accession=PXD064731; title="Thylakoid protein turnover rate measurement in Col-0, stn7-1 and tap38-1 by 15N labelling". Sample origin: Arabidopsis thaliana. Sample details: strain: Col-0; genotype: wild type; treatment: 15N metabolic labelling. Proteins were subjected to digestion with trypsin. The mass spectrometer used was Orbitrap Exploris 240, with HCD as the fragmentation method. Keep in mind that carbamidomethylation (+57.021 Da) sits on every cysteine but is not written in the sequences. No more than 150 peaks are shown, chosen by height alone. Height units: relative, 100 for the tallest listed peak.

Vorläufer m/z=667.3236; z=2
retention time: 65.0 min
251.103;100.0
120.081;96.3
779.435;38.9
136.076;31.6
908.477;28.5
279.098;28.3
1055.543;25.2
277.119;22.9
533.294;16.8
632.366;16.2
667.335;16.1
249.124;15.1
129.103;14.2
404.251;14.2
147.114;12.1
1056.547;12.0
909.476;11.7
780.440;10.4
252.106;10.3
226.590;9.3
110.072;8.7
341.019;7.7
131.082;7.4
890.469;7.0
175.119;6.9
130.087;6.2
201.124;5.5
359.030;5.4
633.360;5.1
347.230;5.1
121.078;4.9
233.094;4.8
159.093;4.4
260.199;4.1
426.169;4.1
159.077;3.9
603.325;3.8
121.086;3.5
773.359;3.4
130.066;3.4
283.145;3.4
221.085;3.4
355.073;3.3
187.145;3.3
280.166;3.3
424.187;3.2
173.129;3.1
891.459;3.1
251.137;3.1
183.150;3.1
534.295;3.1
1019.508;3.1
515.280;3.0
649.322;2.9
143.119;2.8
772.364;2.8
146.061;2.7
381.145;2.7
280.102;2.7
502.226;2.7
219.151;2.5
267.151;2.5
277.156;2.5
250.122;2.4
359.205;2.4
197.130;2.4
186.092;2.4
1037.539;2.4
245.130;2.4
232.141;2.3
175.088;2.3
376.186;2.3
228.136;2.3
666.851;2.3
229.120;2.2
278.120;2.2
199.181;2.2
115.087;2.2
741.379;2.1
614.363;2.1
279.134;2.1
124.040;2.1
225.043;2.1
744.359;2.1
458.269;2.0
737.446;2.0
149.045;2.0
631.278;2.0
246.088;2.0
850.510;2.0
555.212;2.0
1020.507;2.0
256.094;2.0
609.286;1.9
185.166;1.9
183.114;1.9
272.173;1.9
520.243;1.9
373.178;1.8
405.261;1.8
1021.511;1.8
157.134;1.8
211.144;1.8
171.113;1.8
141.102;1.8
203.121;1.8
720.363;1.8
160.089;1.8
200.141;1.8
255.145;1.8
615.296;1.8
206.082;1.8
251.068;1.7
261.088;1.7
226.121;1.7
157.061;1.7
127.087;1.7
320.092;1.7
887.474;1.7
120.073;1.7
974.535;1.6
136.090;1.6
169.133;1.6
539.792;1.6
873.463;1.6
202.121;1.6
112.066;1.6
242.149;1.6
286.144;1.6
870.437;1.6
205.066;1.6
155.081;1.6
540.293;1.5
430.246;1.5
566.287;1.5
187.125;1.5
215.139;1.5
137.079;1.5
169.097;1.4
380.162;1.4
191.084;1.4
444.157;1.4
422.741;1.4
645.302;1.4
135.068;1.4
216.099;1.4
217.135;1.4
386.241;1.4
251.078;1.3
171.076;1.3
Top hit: DYFEFVEGSIK, confident, 99%
PTMs: none | Formula: C63H88N12O20 | Bonds covered: 9 of 10 | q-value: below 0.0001 | Residues the ladder does not order: D1-Y2
Peaks accounted for: a2 = 251.103, F immonium = 120.081, y7 = 779.435, Y immonium = 136.076, y8 = 908.477, b2 = 279.098, y9 = 1055.543, internal-FE = 277.119, y5 = 533.294, y6 = 632.366, internal-FE-28 = 249.124, y1-18 = 129.103, y4 = 404.251, y1 = 147.114, y9 13C = 1056.547, y8 13C = 909.476, y7 13C = 780.440, a2 13C = 252.106, y8-18 = 890.469, y1-17 = 130.087, internal-SI = 201.124, y3 = 347.230, y2 = 260.199, b3 = 426.169, F immonium 13C = 121.086, internal-FEF = 424.187, internal-SI-28 = 173.129, y8-17 = 891.459, y5 13C = 534.295, y5-18 = 515.280, b2 13C = 280.102, y5^2 = 267.151, y9-18 = 1037.539, internal-EFV = 376.186, internal-VE = 229.120, internal-FE 13C = 278.120, b4 = 555.212, internal-SI-18 = 183.114, b2-18 = 261.088, Y immonium 13C = 137.079, y4-18 = 386.241